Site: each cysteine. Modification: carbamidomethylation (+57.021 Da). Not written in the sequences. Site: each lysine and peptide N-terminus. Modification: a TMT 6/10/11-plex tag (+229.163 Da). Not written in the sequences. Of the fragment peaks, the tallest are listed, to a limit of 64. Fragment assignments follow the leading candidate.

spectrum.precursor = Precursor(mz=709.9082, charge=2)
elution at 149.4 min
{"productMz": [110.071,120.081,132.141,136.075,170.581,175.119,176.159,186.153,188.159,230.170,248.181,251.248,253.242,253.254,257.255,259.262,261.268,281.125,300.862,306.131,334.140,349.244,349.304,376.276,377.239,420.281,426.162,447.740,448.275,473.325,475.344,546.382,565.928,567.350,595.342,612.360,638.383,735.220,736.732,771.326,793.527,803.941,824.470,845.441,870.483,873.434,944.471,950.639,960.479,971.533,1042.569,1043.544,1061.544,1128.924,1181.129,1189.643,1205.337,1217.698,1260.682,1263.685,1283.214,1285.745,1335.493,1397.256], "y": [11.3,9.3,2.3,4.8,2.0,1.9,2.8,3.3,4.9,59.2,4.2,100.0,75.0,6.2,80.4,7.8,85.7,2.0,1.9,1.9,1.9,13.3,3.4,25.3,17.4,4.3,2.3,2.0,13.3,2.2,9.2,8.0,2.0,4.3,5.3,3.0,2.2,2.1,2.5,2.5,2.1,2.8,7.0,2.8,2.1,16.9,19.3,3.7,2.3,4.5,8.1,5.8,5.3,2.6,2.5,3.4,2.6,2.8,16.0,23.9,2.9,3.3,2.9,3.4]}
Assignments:
ion	m/z
y(1) +K	376.28
y(2) +V	475.34
y(3) +A	546.38
y(5) +DY	824.47
y(6) +F	971.53
y(7) +A	1042.57
b(1) +F	377.24
b(2) +A	448.28
b(3) +F	595.34
b(5) +DY	873.43
b(6) +A	944.47
b(7) +V	1043.54
a(1)	349.24
a(2)	420.28
a(3)	567.35
a(5)	845.44
int AFD	334.14
int FDY	426.16
immonium F	120.08
immonium Y	136.08
intact tag	230.17
Potential peptides:
1) FAFDYAVK [firm]
Mods: only the fixed ones | Molecular formula: C64[13C]8H105N11[15N]2O16 | Calculated mass: 1417.8011 Da | Matched intensity: 33% | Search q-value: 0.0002 | Protein: Isocitrate dehydrogenase [NAD] subunit, mitochondrial (MGAL_10B030335, A0A8B6BIP2) | Position in protein: 206-213 | Protein's organism: Mytilus galloprovincialis | Neutral mass: 1417.802 Da

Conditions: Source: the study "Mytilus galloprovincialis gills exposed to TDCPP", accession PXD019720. This one is from Mytilus galloprovincialis. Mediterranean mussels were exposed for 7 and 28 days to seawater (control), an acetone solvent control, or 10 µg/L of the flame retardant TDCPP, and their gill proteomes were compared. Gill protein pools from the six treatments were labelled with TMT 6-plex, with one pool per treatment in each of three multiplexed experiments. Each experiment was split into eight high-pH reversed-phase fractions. Digestion: trypsin. The data come from LTQ Orbitrap Elite.